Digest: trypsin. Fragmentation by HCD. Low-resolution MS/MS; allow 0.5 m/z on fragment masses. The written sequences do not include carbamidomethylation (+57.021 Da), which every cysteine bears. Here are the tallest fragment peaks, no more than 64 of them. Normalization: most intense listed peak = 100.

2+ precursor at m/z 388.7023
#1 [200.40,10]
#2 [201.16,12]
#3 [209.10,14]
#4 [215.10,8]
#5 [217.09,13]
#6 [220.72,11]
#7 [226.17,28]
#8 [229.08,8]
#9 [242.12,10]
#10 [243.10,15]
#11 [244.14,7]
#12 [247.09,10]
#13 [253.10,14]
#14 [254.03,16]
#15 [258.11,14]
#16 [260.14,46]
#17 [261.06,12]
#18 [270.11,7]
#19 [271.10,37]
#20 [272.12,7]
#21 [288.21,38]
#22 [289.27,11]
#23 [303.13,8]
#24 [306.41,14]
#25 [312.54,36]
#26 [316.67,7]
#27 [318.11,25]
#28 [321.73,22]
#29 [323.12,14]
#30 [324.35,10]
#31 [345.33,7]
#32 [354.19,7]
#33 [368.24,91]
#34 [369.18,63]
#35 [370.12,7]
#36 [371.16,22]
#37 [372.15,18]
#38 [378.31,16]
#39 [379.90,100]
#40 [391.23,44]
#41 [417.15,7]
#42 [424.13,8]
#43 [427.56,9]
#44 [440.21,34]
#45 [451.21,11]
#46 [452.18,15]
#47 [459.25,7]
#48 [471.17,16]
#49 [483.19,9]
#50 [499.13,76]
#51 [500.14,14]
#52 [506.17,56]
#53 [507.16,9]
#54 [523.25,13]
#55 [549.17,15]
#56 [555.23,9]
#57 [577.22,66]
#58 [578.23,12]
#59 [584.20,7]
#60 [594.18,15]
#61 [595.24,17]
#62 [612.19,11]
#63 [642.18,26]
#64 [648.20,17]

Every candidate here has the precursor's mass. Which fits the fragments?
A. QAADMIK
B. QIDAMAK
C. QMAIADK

Answer: A

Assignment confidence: secure
Fragment assignments: y2-H2O (242.12), a3 or y2-NH3 (243.10), b3-H2O (253.10), b3-NH3 (254.03), y2 (260.14), b3 (271.10), p-H2O++ (379.90), y3 (391.23), b5-H2O (499.13), y4 (506.17), y4 iso1 (507.16), y5 (577.22), y5 iso1 (578.23), b6-H2O (612.19), y6 (648.20)